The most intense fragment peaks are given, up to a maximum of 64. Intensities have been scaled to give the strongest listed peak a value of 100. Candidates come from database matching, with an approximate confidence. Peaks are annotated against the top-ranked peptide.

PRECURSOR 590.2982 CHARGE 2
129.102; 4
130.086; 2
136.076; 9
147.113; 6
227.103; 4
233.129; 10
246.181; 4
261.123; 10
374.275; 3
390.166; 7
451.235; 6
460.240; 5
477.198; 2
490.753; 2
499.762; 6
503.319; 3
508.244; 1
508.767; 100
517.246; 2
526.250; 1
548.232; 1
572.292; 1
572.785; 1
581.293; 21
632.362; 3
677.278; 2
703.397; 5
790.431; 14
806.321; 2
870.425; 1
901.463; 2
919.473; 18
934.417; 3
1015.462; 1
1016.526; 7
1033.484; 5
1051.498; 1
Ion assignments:
129.102: y1-18
130.086: y1-17
136.076: imm Y
147.113: y1
227.103: internal-PE
233.129: a2
246.181: y2
261.123: b2
374.275: y3
390.166: b3
451.235: y8-18^2
460.240: y8^2
477.198: b4
499.762: y9-18^2
503.319: y4
508.244: b9-18^2
508.767: y9^2
517.246: b9^2
548.232: b5
581.293: precursor-18^2
632.362: y5
677.278: b6
703.397: y6
790.431: y7
806.321: b7
901.463: y8-18
919.473: y8
934.417: b8
1016.526: y9
1033.484: b9
Possible sequences: {"YPESAEEKVK": "99%"}
Precursor mass error: -0.1 ppm
Intensity explained: 97%
Measured neutral mass: 1178.582 Da

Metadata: Conditions of this sample: run type: standard. Fragmented using HCD. Material: synthetic peptides.